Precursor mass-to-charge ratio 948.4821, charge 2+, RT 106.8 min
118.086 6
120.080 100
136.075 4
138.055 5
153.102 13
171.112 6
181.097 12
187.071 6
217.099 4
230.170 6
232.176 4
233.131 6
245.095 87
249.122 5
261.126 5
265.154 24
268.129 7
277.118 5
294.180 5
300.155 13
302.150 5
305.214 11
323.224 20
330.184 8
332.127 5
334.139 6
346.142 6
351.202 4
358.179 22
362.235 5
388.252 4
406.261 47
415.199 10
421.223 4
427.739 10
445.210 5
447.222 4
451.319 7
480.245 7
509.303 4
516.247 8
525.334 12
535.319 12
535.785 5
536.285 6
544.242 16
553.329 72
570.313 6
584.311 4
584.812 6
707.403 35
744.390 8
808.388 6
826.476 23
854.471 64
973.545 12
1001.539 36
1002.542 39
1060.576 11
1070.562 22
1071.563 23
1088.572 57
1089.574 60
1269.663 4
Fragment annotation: 118.086 -> y1+ | 120.080 -> imm(F) | 171.112 -> int LG | 187.071 -> int GE | 217.099 -> int PM[Oxidation]-CO | 233.131 -> int M[Oxidation]L-CO | 245.095 -> int PM[Oxidation] | 249.122 -> int EF-CO | 261.126 -> int M[Oxidation]L | 265.154 -> y2+ | 277.118 -> int EF | 300.155 -> int LGE | 302.150 -> int FPG | 305.214 -> whole tag | 332.127 -> int SPM[Oxidation] | 334.139 -> int GEF | 358.179 -> int PM[Oxidation]L | 406.261 -> b1+ | 415.199 -> int PM[Oxidation]LG | 445.210 -> int SPM[Oxidation]L | 447.222 -> int LGEF | 525.334 -> a2+ | 535.319 -> b2-H2O+ | 544.242 -> int PM[Oxidation]LGE | 553.329 -> b2+ | 707.403 -> b4+ | 744.390 -> y7-CH4SO+ | 808.388 -> y7+ | 826.476 -> a5+ | 854.471 -> b5+ | 973.545 -> a6+ | 1001.539 -> b6+ | 1002.542 -> b6+ 13C | 1060.576 -> a7+ | 1070.562 -> b7-H2O+ | 1071.563 -> b7-H2O+ 13C | 1088.572 -> b7+ | 1089.574 -> b7+ 13C
Proposed peptide: [TMTpro]-TFPGFFSPM[Oxidation]LGEFV
P(correct): 80%
Also possible: [TMTpro]-TFPGFFSP[Oxidation]MLGEFV 15%
The fragments leave the site open.
Protein's organism: Homo sapiens

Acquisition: The sample under study is from Homo sapiens. Digestion enzyme: trypsin. The instrument in this experiment was Orbitrap Exploris 480; ions were fragmented by HCD.